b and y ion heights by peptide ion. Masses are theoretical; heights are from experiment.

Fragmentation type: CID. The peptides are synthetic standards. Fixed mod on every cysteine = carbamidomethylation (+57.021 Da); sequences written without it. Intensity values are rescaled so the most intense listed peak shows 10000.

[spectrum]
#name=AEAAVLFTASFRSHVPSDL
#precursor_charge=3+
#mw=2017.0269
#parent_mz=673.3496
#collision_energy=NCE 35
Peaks
201.09 [291] (b2)
247.13 [55] (y2)
272.12 [399] (b3)
334.16 [40] (y3)
334.17 [40] (y6++)
343.16 [350] (b4)
431.21 [519] (y4)
442.23 [448] (b5)
455.74 [75] (y8++)
529.27 [383] (y9++)
530.28 [152] (y5)
555.31 [539] (b6)
572.79 [323] (y10++)
608.31 [1046] (y11++)
632.84 [174] (b12++)
658.83 [1292] (y12++)
667.34 [20] (y6)
702.38 [160] (b7)
732.37 [2219] (y13++)
754.37 [114] (y7)
788.91 [4116] (y14++)
794.42 [660] (b15++)
803.43 [168] (b8)
838.44 [3181] (y15++)
873.96 [2881] (y16++)
874.47 [2881] (b9)
886.46 [215] (b17++)
909.48 [10000] (y17++)
910.47 [1990] (y8)
943.97 [322] (b18++)
961.50 [36] (b10)
974.00 [100] (y18++)
1057.54 [97] (y9)
1108.57 [44] (b11)
1144.57 [36] (y10)
1215.61 [44] (y11)
1316.66 [35] (y12)

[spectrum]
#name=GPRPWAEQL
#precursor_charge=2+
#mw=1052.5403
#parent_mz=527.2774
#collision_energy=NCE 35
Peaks
155.08 [4] (b2)
260.16 [630] (y2)
297.66 [13] (b5++)
311.18 [941] (b3)
333.18 [89] (b6++)
389.20 [284] (y3)
397.70 [1455] (b7++)
408.24 [34] (b4)
450.24 [18] (y7++)
460.24 [211] (y4)
461.73 [10000] (b8++)
498.77 [237] (y8++)
594.31 [573] (b5)
646.32 [18] (y5)
665.35 [1252] (b6)
743.37 [730] (y6)
794.39 [2047] (b7)
899.47 [11] (y7)
922.45 [468] (b8)

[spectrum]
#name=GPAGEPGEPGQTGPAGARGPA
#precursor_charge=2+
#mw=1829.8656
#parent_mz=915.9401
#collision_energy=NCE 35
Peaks
283.14 [59] (b4)
400.23 [204] (y4)
412.18 [641] (b5)
471.27 [157] (y5)
509.24 [204] (b6)
528.29 [629] (y6)
566.26 [385] (b7)
568.79 [1376] (y13++)
599.33 [56] (y7)
633.32 [47] (y14++)
661.83 [64] (y15++)
695.30 [2942] (b8)
696.38 [1213] (y8)
710.35 [8921] (y16++)
753.40 [1173] (y9)
774.87 [175] (y17++)
792.35 [65] (b9)
794.38 [853] (b18++)
803.38 [569] (y18++)
822.89 [425] (b19++)
838.90 [148] (y19++)
849.37 [103] (b10)
854.45 [1252] (y10)
871.42 [244] (b20++)
887.43 [146] (y20++)
977.43 [424] (b11)
982.51 [183] (y11)
1039.53 [269] (y12)
1078.48 [462] (b12)
1135.50 [256] (b13)
1136.58 [10000] (y13)
1232.55 [22] (b14)
1265.62 [365] (y14)
1303.59 [358] (b15)
1322.64 [332] (y15)
1360.61 [79] (b16)
1419.70 [5122] (y16)
1431.65 [172] (b17)
1548.74 [65] (y17)
1587.75 [14] (b18)
1605.76 [65] (y18)
1644.77 [11] (b19)
1676.80 [81] (y19)